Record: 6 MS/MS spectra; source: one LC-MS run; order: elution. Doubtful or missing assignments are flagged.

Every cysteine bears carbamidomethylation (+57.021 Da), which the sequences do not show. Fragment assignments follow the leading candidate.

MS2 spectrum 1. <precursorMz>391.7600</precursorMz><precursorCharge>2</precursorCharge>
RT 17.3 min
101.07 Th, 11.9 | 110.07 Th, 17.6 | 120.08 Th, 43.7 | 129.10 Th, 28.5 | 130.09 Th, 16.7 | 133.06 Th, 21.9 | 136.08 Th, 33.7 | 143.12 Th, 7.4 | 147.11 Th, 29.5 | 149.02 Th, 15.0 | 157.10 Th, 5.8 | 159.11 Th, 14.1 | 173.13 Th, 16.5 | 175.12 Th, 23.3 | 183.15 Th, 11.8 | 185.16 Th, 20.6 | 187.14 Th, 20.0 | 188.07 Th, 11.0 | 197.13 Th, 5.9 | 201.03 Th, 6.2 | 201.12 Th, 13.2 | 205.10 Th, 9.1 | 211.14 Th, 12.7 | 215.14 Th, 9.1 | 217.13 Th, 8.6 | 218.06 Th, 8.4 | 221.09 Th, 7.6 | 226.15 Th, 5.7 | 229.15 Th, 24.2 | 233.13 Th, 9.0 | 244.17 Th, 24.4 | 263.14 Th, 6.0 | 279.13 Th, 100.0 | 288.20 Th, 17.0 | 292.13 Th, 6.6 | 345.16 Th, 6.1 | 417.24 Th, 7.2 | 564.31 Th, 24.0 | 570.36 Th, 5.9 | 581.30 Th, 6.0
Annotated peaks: y1+ +K at 147.11, y2+ +P at 244.17, y5+ +QVV at 570.36, y1-H2O+ at 129.10, y1-NH3+ at 130.09, y2-H2O+ at 226.15, a2+ at 185.16, imm Q at 101.07
Rank 1: VLQVVPK
Estimated confidence: 0.65

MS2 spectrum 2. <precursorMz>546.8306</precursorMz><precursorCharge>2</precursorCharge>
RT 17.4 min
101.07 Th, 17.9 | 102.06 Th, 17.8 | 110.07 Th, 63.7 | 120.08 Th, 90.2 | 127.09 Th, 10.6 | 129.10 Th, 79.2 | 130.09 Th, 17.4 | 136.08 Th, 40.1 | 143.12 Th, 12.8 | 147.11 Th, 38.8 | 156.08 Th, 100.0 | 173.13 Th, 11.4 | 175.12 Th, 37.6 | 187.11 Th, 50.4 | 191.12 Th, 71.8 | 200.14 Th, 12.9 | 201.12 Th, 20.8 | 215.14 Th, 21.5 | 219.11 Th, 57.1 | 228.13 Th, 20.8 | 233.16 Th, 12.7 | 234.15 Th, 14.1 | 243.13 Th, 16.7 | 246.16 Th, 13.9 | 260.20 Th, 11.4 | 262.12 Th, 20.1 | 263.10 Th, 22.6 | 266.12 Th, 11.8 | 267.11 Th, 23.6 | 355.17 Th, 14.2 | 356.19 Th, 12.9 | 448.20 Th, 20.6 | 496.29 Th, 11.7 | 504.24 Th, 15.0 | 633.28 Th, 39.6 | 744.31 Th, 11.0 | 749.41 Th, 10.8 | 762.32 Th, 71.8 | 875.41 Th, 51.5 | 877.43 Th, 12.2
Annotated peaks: y1+ +H at 156.08, y4+ +LVQ at 496.29, y2-H2O+ at 266.12, y2-NH3+ at 267.11, imm Q at 101.07, imm H at 110.07
Rank 1: KLNQILVQH
Estimated confidence: 0.60

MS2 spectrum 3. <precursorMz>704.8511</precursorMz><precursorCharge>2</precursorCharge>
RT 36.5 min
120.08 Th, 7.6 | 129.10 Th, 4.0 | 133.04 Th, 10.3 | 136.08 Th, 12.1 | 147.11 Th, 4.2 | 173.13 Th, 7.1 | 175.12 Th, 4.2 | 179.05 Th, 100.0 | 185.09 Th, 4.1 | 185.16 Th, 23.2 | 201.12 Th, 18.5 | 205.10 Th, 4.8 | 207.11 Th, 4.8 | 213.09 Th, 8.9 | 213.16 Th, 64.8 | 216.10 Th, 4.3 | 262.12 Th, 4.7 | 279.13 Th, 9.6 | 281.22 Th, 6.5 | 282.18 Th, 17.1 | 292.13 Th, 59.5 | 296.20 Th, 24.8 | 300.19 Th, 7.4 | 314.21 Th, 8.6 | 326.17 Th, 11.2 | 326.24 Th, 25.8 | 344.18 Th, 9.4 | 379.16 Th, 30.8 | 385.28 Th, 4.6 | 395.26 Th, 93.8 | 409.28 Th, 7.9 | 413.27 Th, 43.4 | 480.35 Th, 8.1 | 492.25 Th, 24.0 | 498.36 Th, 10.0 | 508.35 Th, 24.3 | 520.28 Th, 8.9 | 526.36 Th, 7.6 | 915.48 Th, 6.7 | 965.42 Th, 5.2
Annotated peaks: y1+ +K at 147.11, y9+ at 915.48, y1-H2O+ at 129.10, a2+ at 207.11, imm F at 120.08, imm C(cam) at 133.04
Rank 1: SFCVGLEGSPDLK
Estimated confidence: 0.35

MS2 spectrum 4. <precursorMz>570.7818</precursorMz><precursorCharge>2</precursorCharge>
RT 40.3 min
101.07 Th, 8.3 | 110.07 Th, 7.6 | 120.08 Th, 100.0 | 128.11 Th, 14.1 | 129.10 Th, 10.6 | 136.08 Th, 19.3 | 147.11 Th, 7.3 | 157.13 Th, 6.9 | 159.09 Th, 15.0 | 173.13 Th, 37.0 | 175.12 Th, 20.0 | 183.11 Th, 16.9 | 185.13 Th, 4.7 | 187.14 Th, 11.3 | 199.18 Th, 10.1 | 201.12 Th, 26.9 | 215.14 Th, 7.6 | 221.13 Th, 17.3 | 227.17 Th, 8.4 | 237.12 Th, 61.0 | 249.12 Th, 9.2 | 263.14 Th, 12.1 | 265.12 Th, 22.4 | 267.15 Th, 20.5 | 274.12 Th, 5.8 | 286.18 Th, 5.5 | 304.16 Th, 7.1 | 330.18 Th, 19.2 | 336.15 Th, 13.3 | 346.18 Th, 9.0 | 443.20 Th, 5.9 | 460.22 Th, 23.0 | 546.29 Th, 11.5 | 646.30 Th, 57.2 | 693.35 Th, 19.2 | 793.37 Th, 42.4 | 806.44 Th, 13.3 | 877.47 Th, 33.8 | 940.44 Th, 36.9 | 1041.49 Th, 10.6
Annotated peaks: y1+ +R at 175.12, y3+ +GN at 346.18, y4+ +N at 460.22, y5+ +W at 646.30, y6+ +F at 793.37, y7+ +F at 940.44, y8+ +T at 1041.49, b2+ +VT at 201.12, y4-NH3+ at 443.20, b2-H2O+ at 183.11, b3-H2O+ at 330.18, a2+ at 173.13, internal-TF-CO at 221.13, internal-TF at 249.12, imm F at 120.08, imm W at 159.09
Rank 1: VTFFWNGNR
Estimated confidence: 0.99
Formula: C54H73N15O13
Calculated mass: 1139.5512 Da
Cleavages seen: 7 of 8

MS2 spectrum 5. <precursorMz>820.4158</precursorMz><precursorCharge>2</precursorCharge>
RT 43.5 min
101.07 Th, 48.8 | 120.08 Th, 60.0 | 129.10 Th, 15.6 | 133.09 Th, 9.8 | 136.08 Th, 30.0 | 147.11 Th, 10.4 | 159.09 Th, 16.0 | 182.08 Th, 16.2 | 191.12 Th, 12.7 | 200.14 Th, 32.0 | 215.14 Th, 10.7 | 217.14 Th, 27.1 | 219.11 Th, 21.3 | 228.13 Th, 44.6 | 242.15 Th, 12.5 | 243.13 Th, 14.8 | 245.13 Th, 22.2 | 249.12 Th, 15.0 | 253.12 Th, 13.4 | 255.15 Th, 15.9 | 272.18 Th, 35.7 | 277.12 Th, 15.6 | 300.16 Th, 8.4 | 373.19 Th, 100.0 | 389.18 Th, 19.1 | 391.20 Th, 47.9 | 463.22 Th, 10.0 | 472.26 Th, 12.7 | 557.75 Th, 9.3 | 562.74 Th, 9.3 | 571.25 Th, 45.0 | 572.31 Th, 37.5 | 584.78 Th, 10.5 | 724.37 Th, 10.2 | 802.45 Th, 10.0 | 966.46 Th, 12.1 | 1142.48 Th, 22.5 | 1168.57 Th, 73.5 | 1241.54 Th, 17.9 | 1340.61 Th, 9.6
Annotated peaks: y1+ +K at 147.11, y12+ at 1168.57, y12++ at 584.78, b2+ +ML at 245.13, b3+ +Q at 373.19, b4+ +V at 472.26, y1-H2O+ at 129.10, y9-H2O++ at 463.22, a2+ at 217.14, imm Q at 101.07, imm Y at 136.08
Rank 1: MLQVPGATSYMGSIGK
Estimated confidence: 0.60

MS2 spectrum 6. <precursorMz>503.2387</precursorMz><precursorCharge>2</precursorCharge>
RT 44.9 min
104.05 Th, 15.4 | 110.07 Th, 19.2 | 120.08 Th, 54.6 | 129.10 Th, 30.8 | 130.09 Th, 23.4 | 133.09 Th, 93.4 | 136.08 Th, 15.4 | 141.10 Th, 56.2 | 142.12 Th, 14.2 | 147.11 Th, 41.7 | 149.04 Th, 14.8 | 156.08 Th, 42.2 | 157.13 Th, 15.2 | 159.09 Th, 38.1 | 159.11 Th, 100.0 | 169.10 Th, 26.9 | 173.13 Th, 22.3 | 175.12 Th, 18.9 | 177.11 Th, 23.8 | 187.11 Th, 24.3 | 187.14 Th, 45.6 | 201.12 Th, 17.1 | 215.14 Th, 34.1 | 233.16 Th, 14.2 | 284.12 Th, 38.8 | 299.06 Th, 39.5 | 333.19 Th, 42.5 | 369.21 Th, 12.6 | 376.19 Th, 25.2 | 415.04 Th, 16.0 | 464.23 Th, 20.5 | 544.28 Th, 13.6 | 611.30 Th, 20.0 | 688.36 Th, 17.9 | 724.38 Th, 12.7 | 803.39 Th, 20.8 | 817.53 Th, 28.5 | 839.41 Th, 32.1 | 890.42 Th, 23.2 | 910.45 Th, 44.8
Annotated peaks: no assignments
Rank 1: none found

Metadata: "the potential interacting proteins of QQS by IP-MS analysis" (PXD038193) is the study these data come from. Taxonomy: Arabidopsis thaliana. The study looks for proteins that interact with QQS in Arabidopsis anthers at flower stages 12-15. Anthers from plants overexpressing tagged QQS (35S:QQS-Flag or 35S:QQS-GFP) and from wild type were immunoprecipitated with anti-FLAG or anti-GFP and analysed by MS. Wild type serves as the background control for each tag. Sample details: material: anthers; time: flower stage 12-15; genotype: wild type; extract: anti-FLAG immunoprecipitation. Protein digestion was performed with trypsin. Spectra were acquired by HCD fragmentation; the instrument was LTQ.